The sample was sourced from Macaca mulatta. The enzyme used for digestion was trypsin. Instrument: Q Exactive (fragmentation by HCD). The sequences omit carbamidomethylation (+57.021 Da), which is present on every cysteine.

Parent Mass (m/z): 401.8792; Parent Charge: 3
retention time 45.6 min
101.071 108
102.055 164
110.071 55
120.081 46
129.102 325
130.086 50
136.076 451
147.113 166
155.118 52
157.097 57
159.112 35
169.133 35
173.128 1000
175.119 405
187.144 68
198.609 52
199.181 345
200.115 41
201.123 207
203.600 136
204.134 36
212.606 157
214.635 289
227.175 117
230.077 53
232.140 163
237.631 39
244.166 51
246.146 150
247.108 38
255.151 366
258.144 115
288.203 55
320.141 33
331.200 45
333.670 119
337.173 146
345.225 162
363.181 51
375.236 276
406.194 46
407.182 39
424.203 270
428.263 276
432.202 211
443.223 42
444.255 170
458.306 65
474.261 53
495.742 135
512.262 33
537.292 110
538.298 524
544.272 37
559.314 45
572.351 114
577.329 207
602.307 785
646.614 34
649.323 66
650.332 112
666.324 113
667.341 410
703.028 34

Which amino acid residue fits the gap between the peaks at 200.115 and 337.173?
Observed difference: 137.058. Matching residue: histidine (H). Residue mass: 137.059.

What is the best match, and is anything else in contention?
{"[Carbamyl]-RHSLEYSLR": "highly likely, 85%"}

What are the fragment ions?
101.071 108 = none
102.055 164 = immonium E
110.071 55 = immonium H
120.081 46 = none
129.102 325 = none
130.086 50 = none
136.076 451 = immonium Y
147.113 166 = none
155.118 52 = none
157.097 57 = none
159.112 35 = none
169.133 35 = none
173.128 1000 = none
175.119 405 = y1
187.144 68 = none
198.609 52 = none
199.181 345 = none
200.115 41 = b1
201.123 207 = none
203.600 136 = b3-H2O++
204.134 36 = none
212.606 157 = b3++
214.635 289 = none
227.175 117 = none
230.077 53 = none
232.140 163 = none
237.631 39 = none
244.166 51 = none
246.146 150 = none
247.108 38 = none
255.151 366 = none
258.144 115 = none
288.203 55 = y2
320.141 33 = none
331.200 45 = none
333.670 119 = b5++
337.173 146 = b2
345.225 162 = none
363.181 51 = none
375.236 276 = y3
406.194 46 = b3-H2O
407.182 39 = b3-NH3
424.203 270 = b3
428.263 276 = none
432.202 211 = none
443.223 42 = none
444.255 170 = none
458.306 65 = none
474.261 53 = none
495.742 135 = none
512.262 33 = none
537.292 110 = b4
538.298 524 = y4
544.272 37 = none
559.314 45 = none
572.351 114 = none
577.329 207 = none
602.307 785 = none
646.614 34 = none
649.323 66 = y5-H2O
650.332 112 = none
666.324 113 = b5
667.341 410 = y5
703.028 34 = none

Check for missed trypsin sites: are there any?
1: after R1.

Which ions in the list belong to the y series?
y1, y2, y3, y4 and y5.

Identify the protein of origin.
Limbic system associated membrane protein (LSAMP, F7FED6), residues 89 to 97 (shared; other genes: 1).

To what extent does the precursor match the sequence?
Calculation gives m/z 401.8791, hence an error of +0.1 ppm.